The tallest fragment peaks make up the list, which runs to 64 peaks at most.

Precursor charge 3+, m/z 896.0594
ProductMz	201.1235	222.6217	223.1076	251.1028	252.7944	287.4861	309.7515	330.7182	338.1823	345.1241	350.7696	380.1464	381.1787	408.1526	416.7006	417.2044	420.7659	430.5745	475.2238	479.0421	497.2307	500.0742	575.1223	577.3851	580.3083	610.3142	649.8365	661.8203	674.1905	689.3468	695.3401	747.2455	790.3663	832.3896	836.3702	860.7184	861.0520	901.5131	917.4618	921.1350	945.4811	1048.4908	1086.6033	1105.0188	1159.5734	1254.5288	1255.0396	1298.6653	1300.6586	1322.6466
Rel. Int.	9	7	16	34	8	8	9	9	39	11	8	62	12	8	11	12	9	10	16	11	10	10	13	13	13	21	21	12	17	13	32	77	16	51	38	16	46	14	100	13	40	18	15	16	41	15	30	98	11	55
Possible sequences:
1. (ac)-M(ox)EC(cam)C(cam)DVPAETLYDVLHDIEYR (high)
Modified residues: acetylation on the N-terminus, oxidation on M1, carbamidomethylation on C3 and carbamidomethylation on C4; Precursor error: +6.2 ppm; Protein: START domain-containing protein 10 (STARD10, Q9Y365); Position in protein: 72-92; Observed mass: 2685.156 Da
Fragment ions:
y2 338.1823
y6++ 416.7006
y6++ M+1 417.2044
y4 580.3083
y10++ 661.8203
y5 695.3401
y6 832.3896
y15++ 917.4618
y7 945.4811
y9 1159.5734
y10 1322.6466

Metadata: The sample analysed here came from Homo sapiens. Sample conditions: run type: fraction series; strain: Hep3B; material: cells; health: hepatocellular carcinoma; method: Q Exactive, data-dependent LC-MS/MS; fraction: fraction 3. MS/MS fragmentation: HCD.